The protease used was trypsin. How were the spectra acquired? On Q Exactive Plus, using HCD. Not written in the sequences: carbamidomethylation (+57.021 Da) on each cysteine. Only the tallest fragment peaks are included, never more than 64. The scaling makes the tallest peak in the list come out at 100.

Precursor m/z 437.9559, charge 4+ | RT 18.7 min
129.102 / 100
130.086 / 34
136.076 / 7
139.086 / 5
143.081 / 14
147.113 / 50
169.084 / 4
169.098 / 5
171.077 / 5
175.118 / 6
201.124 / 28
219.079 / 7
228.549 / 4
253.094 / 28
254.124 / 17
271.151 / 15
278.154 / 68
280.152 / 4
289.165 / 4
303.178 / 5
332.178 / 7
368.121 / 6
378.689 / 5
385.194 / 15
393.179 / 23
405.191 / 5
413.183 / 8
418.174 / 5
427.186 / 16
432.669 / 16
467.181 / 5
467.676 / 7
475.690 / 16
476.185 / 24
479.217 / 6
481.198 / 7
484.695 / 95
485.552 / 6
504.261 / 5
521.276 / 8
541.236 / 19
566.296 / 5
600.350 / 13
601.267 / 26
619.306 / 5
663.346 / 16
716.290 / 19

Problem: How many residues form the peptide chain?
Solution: 14 amino acid residues.

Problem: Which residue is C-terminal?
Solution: K, that is, lysine.

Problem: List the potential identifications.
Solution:
- NRNTDDHDLFKDMK, 0.99

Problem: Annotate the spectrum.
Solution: 129.102 y(1)-H2O, 484.695 b(8)^2, 278.154 y(2), 147.113 y(1), 130.086 y(1)-NH3, 253.094 internal DH, 601.267 b(5), 476.185 b(8)-NH3^2, 393.179 y(3), 541.236 b(9)^2, 716.290 b(6), 254.124 b(2)-NH3, 475.690 b(8)-H2O^2, 427.186 b(7)^2, 385.194 b(3), 271.151 b(2), 521.276 y(4), 368.121 internal DDH, 418.174 b(7)-H2O^2